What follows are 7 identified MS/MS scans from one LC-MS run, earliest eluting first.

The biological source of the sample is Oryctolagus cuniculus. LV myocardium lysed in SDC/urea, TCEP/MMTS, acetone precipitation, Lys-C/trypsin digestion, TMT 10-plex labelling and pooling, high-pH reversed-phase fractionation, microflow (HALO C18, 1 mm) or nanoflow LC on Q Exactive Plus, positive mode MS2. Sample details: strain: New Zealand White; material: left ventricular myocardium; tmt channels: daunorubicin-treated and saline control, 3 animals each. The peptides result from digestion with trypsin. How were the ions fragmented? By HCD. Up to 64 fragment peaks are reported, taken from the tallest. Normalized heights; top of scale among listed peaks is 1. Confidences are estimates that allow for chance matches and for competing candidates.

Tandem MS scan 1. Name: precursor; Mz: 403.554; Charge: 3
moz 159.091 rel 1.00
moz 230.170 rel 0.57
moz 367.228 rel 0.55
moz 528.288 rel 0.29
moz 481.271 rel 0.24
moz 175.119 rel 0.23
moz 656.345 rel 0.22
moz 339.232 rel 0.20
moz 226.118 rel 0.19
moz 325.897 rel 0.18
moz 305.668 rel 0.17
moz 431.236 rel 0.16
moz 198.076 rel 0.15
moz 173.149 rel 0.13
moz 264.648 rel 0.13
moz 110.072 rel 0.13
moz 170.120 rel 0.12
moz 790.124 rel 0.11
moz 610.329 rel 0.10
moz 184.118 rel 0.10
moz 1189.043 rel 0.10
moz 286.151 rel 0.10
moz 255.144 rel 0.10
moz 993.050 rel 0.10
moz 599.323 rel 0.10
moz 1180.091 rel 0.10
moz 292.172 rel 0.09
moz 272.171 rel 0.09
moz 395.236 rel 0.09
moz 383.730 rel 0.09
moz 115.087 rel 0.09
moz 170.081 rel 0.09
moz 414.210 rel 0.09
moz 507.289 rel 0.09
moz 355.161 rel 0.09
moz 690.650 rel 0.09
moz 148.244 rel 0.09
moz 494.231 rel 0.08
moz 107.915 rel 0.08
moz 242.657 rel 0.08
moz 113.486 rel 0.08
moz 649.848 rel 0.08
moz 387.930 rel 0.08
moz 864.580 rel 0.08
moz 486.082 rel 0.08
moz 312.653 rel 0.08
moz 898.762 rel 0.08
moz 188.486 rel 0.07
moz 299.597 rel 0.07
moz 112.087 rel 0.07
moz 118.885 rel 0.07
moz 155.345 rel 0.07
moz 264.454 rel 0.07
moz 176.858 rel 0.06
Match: (+229.16)-HWGAPQQR
Estimated confidence: 99%
PTMs: a TMT 6/10/11-plex tag on the N-terminus; Protein's organism: Oryctolagus cuniculus; Order not fixed by the main ion series: none
Labelled peaks: immonium H (110.072), immonium R-NH3 (112.087), immonium W (159.091), y1 (175.119), b1 2+ (184.118), int(PQ) (226.118), cleaved tag (230.170), y4 2+ (264.648), y2-NH3 (286.151), b3 2+ (305.668), a1 (339.232), b1 (367.228), y3-NH3 (414.210), y3 (431.236), y4 (528.288), y5 (599.323), b3 (610.329), y6 (656.345)

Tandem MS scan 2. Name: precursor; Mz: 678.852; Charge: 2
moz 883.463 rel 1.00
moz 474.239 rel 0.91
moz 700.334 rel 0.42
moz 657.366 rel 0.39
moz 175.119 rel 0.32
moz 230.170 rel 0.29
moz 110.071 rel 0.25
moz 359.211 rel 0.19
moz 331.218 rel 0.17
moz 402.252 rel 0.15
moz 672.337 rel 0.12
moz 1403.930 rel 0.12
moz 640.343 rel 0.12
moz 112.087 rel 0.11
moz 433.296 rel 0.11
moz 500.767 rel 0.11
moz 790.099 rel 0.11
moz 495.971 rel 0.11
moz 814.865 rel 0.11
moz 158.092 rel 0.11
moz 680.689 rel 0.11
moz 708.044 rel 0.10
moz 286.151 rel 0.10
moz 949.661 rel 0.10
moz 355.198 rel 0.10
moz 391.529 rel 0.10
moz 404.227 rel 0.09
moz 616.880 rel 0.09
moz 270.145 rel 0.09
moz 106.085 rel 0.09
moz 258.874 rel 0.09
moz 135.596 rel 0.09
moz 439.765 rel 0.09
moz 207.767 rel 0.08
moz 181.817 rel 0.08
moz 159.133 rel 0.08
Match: (+229.16)-EDPEPSGLQR
Estimated confidence: 90%
PTMs: a TMT 6/10/11-plex tag on the N-terminus; Protein's organism: Oryctolagus cuniculus; Order not fixed by the main ion series: P3-E4, P5-Q9
Labelled peaks: immonium R-NH3 (112.087), y1-NH3 (158.092), y1 (175.119), cleaved tag (230.170), y2-NH3 (286.151), a1 (331.218), int(PSGL) (355.198), b1 (359.211), b2 (474.239), y6-NH3 (640.343), y6 (657.366), a4 (672.337), b4 (700.334), y8 (883.463)

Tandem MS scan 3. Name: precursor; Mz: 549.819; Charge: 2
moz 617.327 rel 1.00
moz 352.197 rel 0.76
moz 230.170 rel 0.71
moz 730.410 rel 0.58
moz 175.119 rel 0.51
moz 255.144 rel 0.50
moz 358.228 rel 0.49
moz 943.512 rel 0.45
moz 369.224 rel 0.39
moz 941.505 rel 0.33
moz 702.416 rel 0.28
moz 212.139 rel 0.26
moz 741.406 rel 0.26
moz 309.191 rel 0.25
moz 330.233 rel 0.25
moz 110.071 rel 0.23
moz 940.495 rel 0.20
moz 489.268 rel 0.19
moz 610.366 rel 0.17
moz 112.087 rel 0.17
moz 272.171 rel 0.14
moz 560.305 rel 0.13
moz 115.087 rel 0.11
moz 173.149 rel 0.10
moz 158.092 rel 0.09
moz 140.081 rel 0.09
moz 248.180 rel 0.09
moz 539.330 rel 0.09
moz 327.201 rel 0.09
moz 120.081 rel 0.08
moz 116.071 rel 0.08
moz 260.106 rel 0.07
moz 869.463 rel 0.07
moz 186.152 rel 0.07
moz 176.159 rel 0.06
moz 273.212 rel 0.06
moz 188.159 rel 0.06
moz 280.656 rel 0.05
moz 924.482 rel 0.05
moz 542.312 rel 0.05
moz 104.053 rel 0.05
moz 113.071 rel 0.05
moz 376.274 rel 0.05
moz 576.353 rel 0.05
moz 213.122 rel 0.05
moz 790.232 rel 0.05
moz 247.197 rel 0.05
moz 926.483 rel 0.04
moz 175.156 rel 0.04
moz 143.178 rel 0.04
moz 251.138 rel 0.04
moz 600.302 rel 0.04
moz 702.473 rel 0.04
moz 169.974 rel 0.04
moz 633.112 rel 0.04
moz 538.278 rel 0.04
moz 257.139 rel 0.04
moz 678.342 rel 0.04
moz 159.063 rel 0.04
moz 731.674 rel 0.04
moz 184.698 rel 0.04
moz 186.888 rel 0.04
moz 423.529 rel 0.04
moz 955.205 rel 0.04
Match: (+229.16)-QMAGLPPR
Estimated confidence: 99%
PTMs: a TMT 6/10/11-plex tag on the N-terminus; Protein's organism: Oryctolagus cuniculus; Order not fixed by the main ion series: none
Labelled peaks: immonium M (104.053), immonium R-NH3 (112.087), y1-NH3 (158.092), y1 (175.119), cleaved tag (230.170), y2-NH3 (255.144), int(MAG) (260.106), y2 (272.171), a1 (330.233), y3-NH3 (352.197), b1 (358.228), y3 (369.224), b2 (489.268), y5 (539.330), b3 (560.305), b4-NH3 (600.302), y6 (610.366), b4 (617.327), a5 (702.416), b5 (730.410), y7 (741.406)

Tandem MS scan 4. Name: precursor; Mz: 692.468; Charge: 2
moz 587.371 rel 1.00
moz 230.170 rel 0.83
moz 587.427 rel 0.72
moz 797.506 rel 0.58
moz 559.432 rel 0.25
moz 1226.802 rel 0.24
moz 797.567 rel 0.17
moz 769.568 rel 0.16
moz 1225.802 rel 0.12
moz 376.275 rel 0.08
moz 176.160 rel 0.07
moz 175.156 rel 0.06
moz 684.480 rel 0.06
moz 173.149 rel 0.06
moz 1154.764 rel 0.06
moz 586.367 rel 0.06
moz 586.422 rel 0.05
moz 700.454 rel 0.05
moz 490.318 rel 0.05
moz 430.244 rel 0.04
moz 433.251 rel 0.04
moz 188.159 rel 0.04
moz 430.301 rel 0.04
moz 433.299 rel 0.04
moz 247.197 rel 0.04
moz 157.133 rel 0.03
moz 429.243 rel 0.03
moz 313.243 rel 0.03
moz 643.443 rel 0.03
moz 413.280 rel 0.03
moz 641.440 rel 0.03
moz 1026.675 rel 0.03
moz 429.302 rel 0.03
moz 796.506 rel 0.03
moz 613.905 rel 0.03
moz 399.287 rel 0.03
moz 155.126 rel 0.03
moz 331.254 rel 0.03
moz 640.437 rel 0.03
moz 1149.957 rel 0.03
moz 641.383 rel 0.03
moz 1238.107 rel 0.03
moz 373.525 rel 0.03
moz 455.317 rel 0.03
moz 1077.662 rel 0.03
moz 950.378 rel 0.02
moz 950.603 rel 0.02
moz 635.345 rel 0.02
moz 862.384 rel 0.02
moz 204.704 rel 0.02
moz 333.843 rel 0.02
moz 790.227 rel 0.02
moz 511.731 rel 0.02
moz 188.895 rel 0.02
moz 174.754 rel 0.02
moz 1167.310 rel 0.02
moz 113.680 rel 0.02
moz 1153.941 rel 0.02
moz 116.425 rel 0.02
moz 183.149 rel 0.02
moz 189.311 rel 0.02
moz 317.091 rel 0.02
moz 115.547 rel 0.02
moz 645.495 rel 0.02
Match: (+229.16)-K(+229.16)PIPGGK(+229.16)
Estimated confidence: 99%
PTMs: a TMT 6/10/11-plex tag on the N-terminus, a TMT 6/10/11-plex tag on K1 and a TMT 6/10/11-plex tag on K7; Protein's organism: Oryctolagus cuniculus; Order not fixed by the main ion series: none
Labelled peaks: cleaved tag (230.170), y1 (376.275), y2 (433.299), y3 (490.318), a1 (559.432), y4 (587.371), b1 (587.427), b2 (684.480), y5 (700.454), a3 (769.568), y6 (797.506), b3 (797.567)

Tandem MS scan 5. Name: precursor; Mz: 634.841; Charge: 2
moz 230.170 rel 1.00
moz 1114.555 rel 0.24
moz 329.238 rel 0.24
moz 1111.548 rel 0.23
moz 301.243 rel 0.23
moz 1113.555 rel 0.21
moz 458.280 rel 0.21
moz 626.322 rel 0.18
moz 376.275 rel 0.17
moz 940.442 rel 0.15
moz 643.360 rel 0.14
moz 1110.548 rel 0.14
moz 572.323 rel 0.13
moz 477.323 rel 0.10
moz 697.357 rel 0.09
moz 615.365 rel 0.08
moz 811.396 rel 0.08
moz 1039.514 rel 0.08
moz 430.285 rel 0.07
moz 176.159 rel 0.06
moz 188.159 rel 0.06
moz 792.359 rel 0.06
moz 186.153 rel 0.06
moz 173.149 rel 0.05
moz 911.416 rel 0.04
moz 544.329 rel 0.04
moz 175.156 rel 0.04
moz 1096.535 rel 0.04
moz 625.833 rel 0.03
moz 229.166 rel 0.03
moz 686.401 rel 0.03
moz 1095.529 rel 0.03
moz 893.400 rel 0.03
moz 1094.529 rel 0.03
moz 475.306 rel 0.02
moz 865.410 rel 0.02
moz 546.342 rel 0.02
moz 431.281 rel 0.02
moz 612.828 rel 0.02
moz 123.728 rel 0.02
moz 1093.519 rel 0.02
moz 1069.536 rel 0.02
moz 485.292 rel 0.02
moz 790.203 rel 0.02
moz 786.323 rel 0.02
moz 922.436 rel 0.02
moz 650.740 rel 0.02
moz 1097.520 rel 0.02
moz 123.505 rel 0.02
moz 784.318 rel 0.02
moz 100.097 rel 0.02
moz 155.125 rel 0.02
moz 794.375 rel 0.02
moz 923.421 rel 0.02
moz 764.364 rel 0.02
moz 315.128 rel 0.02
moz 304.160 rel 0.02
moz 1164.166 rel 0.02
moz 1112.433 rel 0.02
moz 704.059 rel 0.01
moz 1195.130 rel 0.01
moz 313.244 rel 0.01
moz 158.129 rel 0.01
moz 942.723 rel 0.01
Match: (+229.16)-VENAC(+45.99)TK(+229.16)
Estimated confidence: 99%
PTMs: a TMT 6/10/11-plex tag on the N-terminus, methylthio (MMTS) blocking on C5 and a TMT 6/10/11-plex tag on K7; Protein's organism: Oryctolagus cuniculus; Order not fixed by the main ion series: none
Labelled peaks: cleaved tag (230.170), a1 (301.243), int(ENA) (315.128), b1 (329.238), y1 (376.275), a2 (430.285), b2 (458.280), y2 (477.323), a3 (544.329), b3 (572.323), a4 (615.365), precursor-H2O 2+ (625.833), y3 (626.322), b4 (643.360), y4 (697.357), a5 (764.364), b5 (792.359), y5-NH3 (794.375), y5 (811.396), a6 (865.410), b6 (893.400), y6-H2O (922.436), y6-NH3 (923.421), y6 (940.442)

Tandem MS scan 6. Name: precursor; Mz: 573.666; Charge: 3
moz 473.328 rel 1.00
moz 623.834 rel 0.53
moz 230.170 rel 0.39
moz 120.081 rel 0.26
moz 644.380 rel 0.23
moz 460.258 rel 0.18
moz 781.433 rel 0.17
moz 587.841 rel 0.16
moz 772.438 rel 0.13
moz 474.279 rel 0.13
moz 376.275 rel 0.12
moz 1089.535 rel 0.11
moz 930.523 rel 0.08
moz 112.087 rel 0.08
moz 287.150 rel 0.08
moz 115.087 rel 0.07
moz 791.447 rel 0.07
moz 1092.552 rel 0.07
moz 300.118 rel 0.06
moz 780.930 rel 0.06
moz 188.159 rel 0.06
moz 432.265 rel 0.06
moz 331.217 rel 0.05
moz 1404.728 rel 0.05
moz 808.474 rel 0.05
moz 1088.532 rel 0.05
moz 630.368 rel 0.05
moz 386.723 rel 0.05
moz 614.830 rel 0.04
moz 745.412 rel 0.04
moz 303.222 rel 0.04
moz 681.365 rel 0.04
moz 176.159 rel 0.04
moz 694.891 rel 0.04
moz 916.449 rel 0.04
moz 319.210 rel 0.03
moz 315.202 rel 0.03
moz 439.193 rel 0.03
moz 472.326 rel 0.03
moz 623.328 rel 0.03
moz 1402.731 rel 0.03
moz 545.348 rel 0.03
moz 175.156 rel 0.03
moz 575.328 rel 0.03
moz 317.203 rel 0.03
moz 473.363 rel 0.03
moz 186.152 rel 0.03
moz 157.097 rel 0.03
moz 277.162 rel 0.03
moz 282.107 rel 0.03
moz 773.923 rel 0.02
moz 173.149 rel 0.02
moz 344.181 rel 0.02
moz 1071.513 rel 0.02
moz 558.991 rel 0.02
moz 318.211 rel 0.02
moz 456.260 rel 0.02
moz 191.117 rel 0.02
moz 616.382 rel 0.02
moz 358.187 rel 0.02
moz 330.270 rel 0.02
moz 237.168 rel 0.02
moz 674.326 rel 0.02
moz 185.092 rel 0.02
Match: (+229.16)-TEIAFRPSDPK(+229.16)
Estimated confidence: 99%
PTMs: a TMT 6/10/11-plex tag on the N-terminus and a TMT 6/10/11-plex tag on K11; Protein's organism: Oryctolagus cuniculus; Order not fixed by the main ion series: I3-A4, P7-D9
Labelled peaks: immonium R-NH3 (112.087), immonium F (120.081), int(PS-CO) (157.097), int(PS) (185.092), cleaved tag (230.170), y2 2+ (237.168), int(PSD-H2O) (282.107), int(PSD) (300.118), a1 (303.222), b1 (331.217), y1 (376.275), y5 2+ (386.723), a2 (432.265), y6-NH3 2+ (456.260), b2 (460.258), y2 (473.328), b6 2+ (474.279), a3 (545.348), b9-H2O 2+ (614.830), a4 (616.382), b9 2+ (623.834), y9 2+ (630.368), b4 (644.380), y10 2+ (694.891), y5 (772.438), b5 (791.447), b6-NH3 (930.523)

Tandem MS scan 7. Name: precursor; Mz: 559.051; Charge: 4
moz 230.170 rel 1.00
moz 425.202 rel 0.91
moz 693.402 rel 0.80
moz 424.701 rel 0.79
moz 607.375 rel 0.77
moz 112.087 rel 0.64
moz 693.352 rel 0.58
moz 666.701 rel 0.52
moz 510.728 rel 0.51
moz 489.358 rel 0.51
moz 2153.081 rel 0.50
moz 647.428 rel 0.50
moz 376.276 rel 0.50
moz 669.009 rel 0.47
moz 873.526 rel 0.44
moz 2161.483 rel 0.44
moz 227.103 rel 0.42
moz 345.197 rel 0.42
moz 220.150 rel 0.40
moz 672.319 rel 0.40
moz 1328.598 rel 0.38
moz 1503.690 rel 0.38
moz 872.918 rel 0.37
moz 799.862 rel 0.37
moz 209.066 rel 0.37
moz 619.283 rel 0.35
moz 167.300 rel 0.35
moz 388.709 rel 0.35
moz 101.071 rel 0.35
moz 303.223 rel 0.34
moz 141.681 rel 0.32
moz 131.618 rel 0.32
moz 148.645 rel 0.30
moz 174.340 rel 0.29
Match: (+229.16)-TC(+45.99)RPDGDALRPESALK(+229.16)
Estimated confidence: 90%
PTMs: a TMT 6/10/11-plex tag on the N-terminus, methylthio (MMTS) blocking on C2 and a TMT 6/10/11-plex tag on K16; Protein's organism: Oryctolagus cuniculus; Order not fixed by the main ion series: T1-D5, G6-D7, A8-R10, P11-E12, S13-A14
Labelled peaks: immonium R-NH3 (112.087), cleaved tag (230.170), a1 (303.223), y1 (376.276), b5 2+ (424.701), y2 (489.358), b7 2+ (510.728), y9 2+ (607.375), b3-NH3 (619.283), y4 (647.428), b10-NH3 2+ (672.319), y11 2+ (693.402), b14 2+ (872.918), y6 (873.526)